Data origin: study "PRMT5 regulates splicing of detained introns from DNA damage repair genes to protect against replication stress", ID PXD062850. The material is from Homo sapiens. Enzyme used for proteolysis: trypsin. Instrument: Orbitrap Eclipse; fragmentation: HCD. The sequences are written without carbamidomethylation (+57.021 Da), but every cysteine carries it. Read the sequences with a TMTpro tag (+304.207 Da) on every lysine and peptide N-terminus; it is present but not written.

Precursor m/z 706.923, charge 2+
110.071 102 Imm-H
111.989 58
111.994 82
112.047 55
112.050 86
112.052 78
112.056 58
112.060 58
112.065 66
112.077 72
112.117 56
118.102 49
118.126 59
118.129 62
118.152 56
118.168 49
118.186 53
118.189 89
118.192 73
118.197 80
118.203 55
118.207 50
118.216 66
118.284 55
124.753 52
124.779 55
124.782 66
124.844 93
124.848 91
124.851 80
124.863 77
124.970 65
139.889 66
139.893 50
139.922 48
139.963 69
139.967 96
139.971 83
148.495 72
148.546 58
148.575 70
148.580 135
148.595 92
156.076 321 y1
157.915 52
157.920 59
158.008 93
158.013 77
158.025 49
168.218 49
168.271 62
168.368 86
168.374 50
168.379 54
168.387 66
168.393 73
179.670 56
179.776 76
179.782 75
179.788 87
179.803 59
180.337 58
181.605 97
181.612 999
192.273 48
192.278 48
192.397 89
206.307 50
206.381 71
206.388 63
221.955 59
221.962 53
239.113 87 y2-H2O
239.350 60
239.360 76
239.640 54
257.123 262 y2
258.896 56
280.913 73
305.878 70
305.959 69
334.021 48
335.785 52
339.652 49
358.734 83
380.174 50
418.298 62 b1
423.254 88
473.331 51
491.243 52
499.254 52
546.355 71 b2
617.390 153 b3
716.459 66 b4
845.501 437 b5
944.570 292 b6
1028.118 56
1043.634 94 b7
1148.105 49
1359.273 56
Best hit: LQAVEVVITH (prob. 0.99)
Mods: only the fixed ones; Molecular formula: C58[13C]7H110N14[15N]2O18; Theoretical neutral mass: 1411.8360 Da; Intensity explained: 22%; Backbone bonds with an ion: 9 of 9; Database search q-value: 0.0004; Protein: Calcium-regulated heat-stable protein 1 (CARHSP1, Q9Y2V2); Residues: 121-130; Protein's organism: Homo sapiens; Cleavage: one end was not made by the enzyme; Order not shown by the fragments: none